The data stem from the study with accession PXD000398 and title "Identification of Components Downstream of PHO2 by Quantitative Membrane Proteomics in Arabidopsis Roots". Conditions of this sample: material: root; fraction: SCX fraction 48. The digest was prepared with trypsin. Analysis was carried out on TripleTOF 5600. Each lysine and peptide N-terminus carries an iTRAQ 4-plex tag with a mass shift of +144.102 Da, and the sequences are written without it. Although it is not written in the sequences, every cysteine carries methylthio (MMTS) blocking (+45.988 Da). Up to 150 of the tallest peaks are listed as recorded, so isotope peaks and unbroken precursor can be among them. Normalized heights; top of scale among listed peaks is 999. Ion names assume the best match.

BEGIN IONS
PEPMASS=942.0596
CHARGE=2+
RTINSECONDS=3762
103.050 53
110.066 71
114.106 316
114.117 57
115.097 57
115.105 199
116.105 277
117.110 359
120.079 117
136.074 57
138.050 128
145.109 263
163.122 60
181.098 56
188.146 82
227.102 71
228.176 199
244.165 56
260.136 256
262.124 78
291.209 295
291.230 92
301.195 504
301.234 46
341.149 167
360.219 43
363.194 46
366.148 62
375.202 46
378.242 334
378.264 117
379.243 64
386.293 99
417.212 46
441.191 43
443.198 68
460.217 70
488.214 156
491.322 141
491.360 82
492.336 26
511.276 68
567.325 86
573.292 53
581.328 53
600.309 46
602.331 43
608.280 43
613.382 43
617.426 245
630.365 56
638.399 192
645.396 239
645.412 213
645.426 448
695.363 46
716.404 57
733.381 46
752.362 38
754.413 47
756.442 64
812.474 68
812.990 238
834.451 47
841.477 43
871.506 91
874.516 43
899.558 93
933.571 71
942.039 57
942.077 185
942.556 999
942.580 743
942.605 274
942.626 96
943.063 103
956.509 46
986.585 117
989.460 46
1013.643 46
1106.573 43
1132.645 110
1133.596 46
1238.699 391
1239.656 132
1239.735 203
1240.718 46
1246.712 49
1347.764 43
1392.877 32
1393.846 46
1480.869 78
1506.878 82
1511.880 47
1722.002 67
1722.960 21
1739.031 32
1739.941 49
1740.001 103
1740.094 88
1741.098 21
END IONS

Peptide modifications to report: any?
Modifications to report: none.

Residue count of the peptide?
Residues: 12.

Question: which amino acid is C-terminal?
It is lysine (K).

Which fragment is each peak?
291.209 [y1], 378.242 [y2], 491.322 [y3], 638.399 [y4], 1238.699 [y9], 812.474 [y11 2+], 260.136 [b1], 645.412 [b3], 871.506 [b5], 1132.645 [b7], 617.426 [a3], 942.039 [precursor 2+], 375.202 [internal NFL], 120.079 [Imm-F], 145.109 [cleaved tag], 114.106 [reporter ion], 114.117 [reporter ion], 115.105 [reporter ion], 116.105 [reporter ion], 117.110 [reporter ion], 379.243 [y2 isotope]

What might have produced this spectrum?
DLKPENFLFLSK
ID confidence: 99%

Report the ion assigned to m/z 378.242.
That peak, m/z 378.242, is y2: the last 2 residues (SK), charge 1+.

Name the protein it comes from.
Calcium-dependent protein kinase 3 (CPK3, Q42479), residues 202 to 213; number of other genes with the same peptide: 1.